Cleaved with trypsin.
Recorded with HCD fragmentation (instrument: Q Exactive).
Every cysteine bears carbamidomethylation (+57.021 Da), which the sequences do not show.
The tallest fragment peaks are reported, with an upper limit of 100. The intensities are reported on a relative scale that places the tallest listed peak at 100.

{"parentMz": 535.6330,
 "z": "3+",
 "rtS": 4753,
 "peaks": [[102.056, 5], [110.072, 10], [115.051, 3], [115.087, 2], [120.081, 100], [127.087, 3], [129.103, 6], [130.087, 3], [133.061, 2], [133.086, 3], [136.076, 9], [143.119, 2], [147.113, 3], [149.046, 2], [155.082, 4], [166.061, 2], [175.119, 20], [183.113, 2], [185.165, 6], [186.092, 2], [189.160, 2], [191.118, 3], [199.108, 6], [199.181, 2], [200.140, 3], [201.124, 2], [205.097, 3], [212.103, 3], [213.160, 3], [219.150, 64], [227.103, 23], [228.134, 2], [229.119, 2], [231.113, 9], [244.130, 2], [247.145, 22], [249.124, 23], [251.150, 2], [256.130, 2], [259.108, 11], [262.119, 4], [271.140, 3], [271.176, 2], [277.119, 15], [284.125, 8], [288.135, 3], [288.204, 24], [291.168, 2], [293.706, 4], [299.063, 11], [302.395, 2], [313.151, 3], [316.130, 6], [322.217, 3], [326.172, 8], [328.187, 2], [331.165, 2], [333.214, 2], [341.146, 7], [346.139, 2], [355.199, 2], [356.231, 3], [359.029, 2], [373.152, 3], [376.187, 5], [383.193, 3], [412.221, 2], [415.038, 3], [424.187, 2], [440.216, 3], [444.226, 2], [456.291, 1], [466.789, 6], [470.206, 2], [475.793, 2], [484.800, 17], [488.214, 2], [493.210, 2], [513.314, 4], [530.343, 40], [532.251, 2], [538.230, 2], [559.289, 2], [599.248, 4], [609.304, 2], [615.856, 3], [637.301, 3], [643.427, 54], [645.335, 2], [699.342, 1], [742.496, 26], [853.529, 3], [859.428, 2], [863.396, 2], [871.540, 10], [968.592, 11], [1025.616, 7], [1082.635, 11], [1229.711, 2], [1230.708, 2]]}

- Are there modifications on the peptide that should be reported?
  Yes, the peptide bears a diglycine remnant of ubiquitin on K11.

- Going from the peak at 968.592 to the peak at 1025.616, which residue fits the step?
  A residue mass of 57.021, that of glycine (G), matches the observed gap of 57.024.

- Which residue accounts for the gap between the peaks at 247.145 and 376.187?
  Subtraction gives 129.042, which matches the residue mass of glutamate (E) (129.043).

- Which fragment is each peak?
  102.056 (E immonium) | 115.051 (internal GG) | 120.081 (F immonium) | 127.087 (internal GP-CO) | 155.082 (internal GP) | 175.119 (y1) | 185.165 (internal VL-CO) | 199.108 (internal PE-CO) | 201.124 (internal EV-CO) | 205.097 (internal FG) | 212.103 (internal GGP) | 213.160 (internal VL) | 219.150 (a2) | 227.103 (internal PE) | 229.119 (internal EV) | 247.145 (b2) | 249.124 (internal FE-CO) | 259.108 (internal FE-H2O) | 262.119 (internal FGG) | 271.176 (y2-NH3) | 277.119 (internal FE) | 284.125 (internal GPE) | 288.204 (y2) | 322.217 (y4²⁺) | 326.172 (internal PEV) | 341.146 (internal GGPE) | 356.231 (internal LK(gg)) | 376.187 (b3) | 383.193 (internal GPEV) | 424.187 (internal FEF) | 475.793 (y7-H2O²⁺) | 484.800 (y7²⁺) | 513.314 (y8²⁺) | 530.343 (y3) | 609.304 (a6) | 637.301 (b6) | 643.427 (y4) | 742.496 (y5) | 853.529 (y6-H2O) | 863.396 (b8) | 871.540 (y6) | 968.592 (y7) | 1025.616 (y8) | 1082.635 (y9) | 1229.711 (y10) | 1230.708 (y10 13C)

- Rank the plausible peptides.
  {"VFEFGGPEVLK(gg)LR": 0.99}

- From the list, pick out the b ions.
  b2, b3, b6 and b8.